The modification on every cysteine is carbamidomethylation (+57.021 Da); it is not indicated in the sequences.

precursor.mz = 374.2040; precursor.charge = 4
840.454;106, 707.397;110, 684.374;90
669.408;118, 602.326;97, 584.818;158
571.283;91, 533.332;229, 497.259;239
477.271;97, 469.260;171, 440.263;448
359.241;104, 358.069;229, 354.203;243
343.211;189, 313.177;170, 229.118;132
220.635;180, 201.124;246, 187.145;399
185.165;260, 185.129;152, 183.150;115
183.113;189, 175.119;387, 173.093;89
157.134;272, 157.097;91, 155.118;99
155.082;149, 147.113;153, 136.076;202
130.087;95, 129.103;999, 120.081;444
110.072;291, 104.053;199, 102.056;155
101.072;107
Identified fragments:
* 175.119 = y1
* 343.211 = y3
* 440.263 = y4
* 220.635 = y4++
* 669.408 = y6
* 477.271 = y8++
* 584.818 = y10++
* 229.118 = b2
* 201.124 = a2
* 101.072 = Q immonium
* 110.072 = H immonium
* 120.081 = F immonium
Ranked matches: {"LDPSQHFTKPPAR": 0.99}
PTMs: none
Calculated mass: 1492.7787 Da
Neutral mass: 1492.787 Da
Order not shown by the fragments: L1-D2, S4-Q5, H6-F7, T8-K9, P11-A12

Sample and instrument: Enzyme used for proteolysis: trypsin. Spectra were acquired by HCD fragmentation; the instrument was Q Exactive.